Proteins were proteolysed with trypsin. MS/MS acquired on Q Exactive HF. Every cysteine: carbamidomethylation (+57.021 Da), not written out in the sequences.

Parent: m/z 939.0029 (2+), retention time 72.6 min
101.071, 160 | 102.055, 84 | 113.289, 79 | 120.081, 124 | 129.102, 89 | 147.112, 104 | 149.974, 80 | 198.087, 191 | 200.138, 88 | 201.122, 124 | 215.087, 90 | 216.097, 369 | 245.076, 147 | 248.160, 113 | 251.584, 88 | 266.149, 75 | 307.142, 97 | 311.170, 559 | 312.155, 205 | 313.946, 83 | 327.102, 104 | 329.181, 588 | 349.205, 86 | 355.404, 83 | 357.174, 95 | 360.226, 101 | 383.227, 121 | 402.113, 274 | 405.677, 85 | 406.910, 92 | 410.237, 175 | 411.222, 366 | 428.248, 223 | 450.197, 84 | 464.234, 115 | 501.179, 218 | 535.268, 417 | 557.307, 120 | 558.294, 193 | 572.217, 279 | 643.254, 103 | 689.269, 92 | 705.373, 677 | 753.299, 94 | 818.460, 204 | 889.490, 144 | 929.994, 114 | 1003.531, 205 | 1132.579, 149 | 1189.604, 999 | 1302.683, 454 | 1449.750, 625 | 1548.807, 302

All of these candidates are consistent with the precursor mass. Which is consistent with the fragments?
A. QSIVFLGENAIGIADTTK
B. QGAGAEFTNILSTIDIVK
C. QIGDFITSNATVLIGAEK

Option A: QSIVFLGENAIGIADTTK. Matched b and y fragment ions: 17 for A, 2 for B and 1 for C.

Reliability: secure
Fragment matches: 101.071 a1, 102.055 Imm-E, 120.081 Imm-F, 129.102 y1-H2O, 147.112 y1, 198.087 b2-H2O, 201.122 SI internal, 216.097 b2, 248.160 y2, 311.170 b3-H2O, 312.155 b3-NH3, 329.181 b3, 349.205 y3, 357.174 GIAD internal, 360.226 IVF internal, 410.237 b4-H2O, 411.222 b4-NH3, 428.248 b4, 464.234 y4, 535.268 y5, 557.307 b5-H2O, 558.294 b5-NH3, 705.373 y7, 818.460 y8, 889.490 y9, 929.994 precursor-H2O++, 1003.531 y10, 1132.579 y11, 1189.604 y12, 1302.683 y13, 1449.750 y14, 1548.807 y15